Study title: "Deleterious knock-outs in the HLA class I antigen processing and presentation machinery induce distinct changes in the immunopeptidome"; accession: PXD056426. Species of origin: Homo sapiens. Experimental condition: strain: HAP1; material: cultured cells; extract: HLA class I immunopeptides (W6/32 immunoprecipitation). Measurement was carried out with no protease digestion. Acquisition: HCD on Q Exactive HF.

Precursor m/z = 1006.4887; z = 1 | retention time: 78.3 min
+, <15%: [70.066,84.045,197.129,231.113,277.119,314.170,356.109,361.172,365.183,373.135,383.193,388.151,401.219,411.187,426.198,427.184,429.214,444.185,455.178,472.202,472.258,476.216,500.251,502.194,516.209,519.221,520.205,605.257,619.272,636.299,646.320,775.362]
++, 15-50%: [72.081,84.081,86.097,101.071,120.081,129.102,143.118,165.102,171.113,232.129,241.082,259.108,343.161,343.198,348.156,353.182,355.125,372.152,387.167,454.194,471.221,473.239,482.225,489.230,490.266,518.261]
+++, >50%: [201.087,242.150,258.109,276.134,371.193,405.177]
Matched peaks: 232.129 -> y2 +NV | 361.172 -> y3 +E | 489.230 -> y4 +Q | 636.299 -> y5 +F | 171.113 -> b2 +GL | 242.150 -> b3 +A | 371.193 -> b4 +E | 518.261 -> b5 +F | 646.320 -> b6 +Q | 775.362 -> b7 +E | 343.161 -> y3-H2O | 471.221 -> y4-H2O | 472.202 -> y4-NH3 | 619.272 -> y5-NH3 | 353.182 -> b4-H2O | 500.251 -> b5-H2O | 143.118 -> a2 | 343.198 -> a4 | 490.266 -> a5 | 314.170 -> internal LAE | 348.156 -> internal AEF | 372.152 -> internal QEN | 387.167 -> internal EFQ-H2O | 405.177 -> internal EFQ | 476.216 -> internal AEFQ | 519.221 -> internal FQEN | 72.081 -> imm(V) | 84.045 -> imm(E-H2O) | 86.097 -> imm(L/I) | 101.071 -> imm(Q) | 120.081 -> imm(F)
Likeliest peptide: GLAEFQENV - 99%
Molecular formula: C44H67N11O16 | Intensity explained: 55% | Bonds covered: 6 of 8 | Neutral mass: 1005.481 Da